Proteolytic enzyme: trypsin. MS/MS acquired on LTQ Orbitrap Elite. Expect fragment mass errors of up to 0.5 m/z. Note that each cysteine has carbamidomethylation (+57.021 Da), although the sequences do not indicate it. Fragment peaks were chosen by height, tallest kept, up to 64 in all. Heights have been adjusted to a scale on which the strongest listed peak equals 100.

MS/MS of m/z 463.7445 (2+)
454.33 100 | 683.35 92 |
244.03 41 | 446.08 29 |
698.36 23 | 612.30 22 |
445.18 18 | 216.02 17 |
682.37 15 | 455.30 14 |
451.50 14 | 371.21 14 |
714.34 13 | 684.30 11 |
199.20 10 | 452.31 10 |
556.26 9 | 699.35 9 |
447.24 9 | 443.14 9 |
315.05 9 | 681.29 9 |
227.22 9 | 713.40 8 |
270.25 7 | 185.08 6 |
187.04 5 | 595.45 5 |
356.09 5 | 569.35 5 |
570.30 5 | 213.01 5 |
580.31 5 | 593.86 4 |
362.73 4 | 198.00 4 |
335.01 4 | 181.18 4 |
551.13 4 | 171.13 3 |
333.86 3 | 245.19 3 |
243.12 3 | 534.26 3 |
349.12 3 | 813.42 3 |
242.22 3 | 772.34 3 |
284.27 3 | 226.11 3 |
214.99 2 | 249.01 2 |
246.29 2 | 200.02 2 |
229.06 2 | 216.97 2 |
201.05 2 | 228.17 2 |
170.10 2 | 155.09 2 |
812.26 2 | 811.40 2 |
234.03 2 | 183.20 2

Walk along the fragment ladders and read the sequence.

In neutral form, the 2+ precursor at m/z 463.7445 has a mass of 925.474 Da.

y ladder (C-terminus first), start = water + proton (19.018):
y? 155.09: +136.07 = an unassigned stretch
y? 270.25: +115.16 = D
y? 371.21: +100.96 = T
y? 612.30: +241.09 = a gap (could be K/Q + L/I, in either order)
y? 683.35: +71.05 = A
MH+ - last y ion: 243.13 = a gap (could be D + K/Q, or E + N, or G + W, or R + S, in either order)

b series, N-terminal end first, starting from the mass of a proton (1.007):
b2 244.03: +243.02 = a gap (could be D + K/Q, or E + N, or G + W, or R + S, in either order)
b3 315.05: +71.02 = A
b4 443.14: +128.09 = K/Q
b5 556.26: +113.12 = L/I
b7 772.34: +216.08 = a gap (could be D + T, or E + S, in either order)
Between the last b ion and the whole peptide (MH+ - H2O): 136.13 = an unassigned stretch

These steps get as far as <gap 243.02>A(K/Q)LTD<gap 136.07>, leaving the gaps open. Each L may be isoleucine.

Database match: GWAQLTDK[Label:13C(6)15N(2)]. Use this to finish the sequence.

GW weighs 243.101, for the gap of 243.02.
K[Label:13C(6)15N(2)] weighs 136.109, for the gap of 136.07.
Calculated mass 925.475 Da; observed 925.474 Da.

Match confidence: 99%
Annotated peaks: precursor-H2O++ 454.33, y6+ 683.35, b2+ 244.03, y5+ 612.30, a2+ 216.02, y3+ 371.21, y6+ M+1 684.30, b5+ 556.26, b4+ 443.14, b3+ 315.05, y2+ 270.25, b7+ 772.34, b2-H2O+ 226.11, y1+ 155.09